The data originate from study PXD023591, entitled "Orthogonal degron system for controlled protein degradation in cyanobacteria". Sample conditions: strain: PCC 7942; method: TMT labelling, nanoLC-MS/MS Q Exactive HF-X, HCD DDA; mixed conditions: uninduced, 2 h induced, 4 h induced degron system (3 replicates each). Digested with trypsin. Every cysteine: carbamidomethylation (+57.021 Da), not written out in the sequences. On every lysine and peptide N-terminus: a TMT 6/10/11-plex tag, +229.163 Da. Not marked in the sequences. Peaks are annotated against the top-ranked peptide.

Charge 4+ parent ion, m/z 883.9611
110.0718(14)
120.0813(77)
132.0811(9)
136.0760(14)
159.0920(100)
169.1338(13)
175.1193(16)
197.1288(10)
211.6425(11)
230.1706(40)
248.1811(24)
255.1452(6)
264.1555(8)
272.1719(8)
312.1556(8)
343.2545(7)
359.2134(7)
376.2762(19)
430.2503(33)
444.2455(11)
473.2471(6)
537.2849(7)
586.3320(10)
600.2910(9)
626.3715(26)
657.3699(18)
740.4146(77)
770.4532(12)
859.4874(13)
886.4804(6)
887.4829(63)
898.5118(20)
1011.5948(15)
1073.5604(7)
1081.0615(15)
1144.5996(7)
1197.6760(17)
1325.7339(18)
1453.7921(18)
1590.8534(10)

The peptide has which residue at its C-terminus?
R, arginine.

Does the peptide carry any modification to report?
No modification to report.

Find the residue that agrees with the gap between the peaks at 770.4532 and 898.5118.
That is a gap of 128.0586, so it matches glutamine (Q) (residue mass 128.0586).

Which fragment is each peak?
175.1193,y1 +R
272.1719,y2 +P
473.2471,y4 +NS
586.3320,y5 +L
657.3699,y6 +A
770.4532,y7 +L
898.5118,y8 +Q
1011.5948,y9 +I
1197.6760,y10 +W
1325.7339,y11 +Q
1453.7921,y12 +Q
1590.8534,y13 +H
1081.0615,y19++
359.2134,b1 +E
430.2503,b2 +A
626.3715,b4 +PV
740.4146,b5 +N
887.4829,b6 +F
1073.5604,b7 +W
1144.5996,b8 +A
255.1452,y2-NH3
859.4874,a6
169.1338,int PV-CO
197.1288,int PV
312.1556,int DPV
110.0718,Imm-H
120.0813,Imm-F
159.0920,Imm-W
230.1706,cleaved tag

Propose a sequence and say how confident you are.
* EAPVNFWAIDPVDGTTHQQWIQLALNSPR (0.99)

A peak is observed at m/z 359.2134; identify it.
m/z 359.2134 is due to b1, that is, the first residue (E), charge 1+.